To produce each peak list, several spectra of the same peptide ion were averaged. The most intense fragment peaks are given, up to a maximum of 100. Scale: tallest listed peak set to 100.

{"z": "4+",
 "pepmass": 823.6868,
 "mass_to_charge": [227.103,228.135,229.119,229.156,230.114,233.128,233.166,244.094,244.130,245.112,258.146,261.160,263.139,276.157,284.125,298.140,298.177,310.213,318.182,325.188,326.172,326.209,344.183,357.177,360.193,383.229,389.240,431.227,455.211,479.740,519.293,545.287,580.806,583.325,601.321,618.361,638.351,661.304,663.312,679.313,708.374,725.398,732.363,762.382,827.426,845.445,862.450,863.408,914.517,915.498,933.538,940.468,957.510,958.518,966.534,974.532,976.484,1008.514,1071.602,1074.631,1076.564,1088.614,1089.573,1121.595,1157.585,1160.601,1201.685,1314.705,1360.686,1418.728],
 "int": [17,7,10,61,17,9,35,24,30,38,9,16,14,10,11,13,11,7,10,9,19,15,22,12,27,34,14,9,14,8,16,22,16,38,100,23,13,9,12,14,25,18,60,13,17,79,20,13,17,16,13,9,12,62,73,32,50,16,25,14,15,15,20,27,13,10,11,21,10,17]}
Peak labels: 276.157 -> y2; 389.240 -> y3; 601.321 -> y5; 732.363 -> y6; 845.445 -> y7; 1314.705 -> y11; 966.534 -> y17(2+); 261.160 -> b2; 318.182 -> b3; 679.313 -> b6; 863.408 -> b8; 976.484 -> b9; 1089.573 -> b10; 1160.601 -> b11; 1360.686 -> b13; 258.146 -> y2-H2O; 827.426 -> y7-H2O; 661.304 -> b6-H2O; 233.166 -> a2; 227.103 -> EP internal; 229.119 -> DI internal; 244.094 -> NE internal; 298.140 -> AEP internal; 298.177 -> PSI internal; 310.213 -> PLV internal; 325.188 -> NPL internal; 326.172 -> PDI internal; 357.177 -> NEL internal; 455.211 -> PDIE internal; 519.293 -> PPNPL internal; 618.361 -> PPNPLV internal
Assignment: FIGMTEPSIIAAEPPNPLVNELIIMPDIEK (99%)
Monoisotopic mass: 3290.7182 Da; Bonds covered: 14 of 29

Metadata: The biological material was derived from Escherichia coli. Fragmentation | HCD.